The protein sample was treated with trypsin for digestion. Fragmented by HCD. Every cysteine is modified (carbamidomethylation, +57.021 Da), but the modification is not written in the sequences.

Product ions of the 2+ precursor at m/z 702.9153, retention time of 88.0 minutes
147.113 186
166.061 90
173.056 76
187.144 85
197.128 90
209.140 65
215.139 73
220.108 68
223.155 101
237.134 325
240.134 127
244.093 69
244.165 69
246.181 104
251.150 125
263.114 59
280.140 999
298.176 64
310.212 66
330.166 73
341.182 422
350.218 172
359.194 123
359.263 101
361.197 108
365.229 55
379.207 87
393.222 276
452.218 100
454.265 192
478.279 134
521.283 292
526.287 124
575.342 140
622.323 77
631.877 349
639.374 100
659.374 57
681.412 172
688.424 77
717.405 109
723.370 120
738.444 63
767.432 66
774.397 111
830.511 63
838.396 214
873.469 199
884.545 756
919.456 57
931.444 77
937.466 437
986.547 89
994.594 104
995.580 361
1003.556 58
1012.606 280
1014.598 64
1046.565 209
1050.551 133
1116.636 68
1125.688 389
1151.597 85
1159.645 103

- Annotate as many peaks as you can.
  280.140 b2
884.545 y8
1125.688 y10
995.580 y9-NH3
631.877 y11++
521.283 b4
1012.606 y9
393.222 b3
1046.565 b9
147.113 y1
575.342 y5
251.150 int HI
526.287 int PVITD
717.405 b6
246.181 y2
994.594 y9-H2O
1159.645 b10
359.263 y3
223.155 int HI-CO
639.374 int PVITDL
197.128 int PV
379.207 int HIQ
187.144 int IT-CO
688.424 y6
215.139 int IT
330.166 int ITD
310.212 int PVI
365.229 a3

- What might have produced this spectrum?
  [+43.0058]-VHIQPVITDLVK, high

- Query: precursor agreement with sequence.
  Error +1.7 ppm vs. calculated m/z 702.9141.

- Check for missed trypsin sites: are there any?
  It has none.

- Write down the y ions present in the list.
  y1, y2, y3, y5, y6, y8, y9, y10 and y11.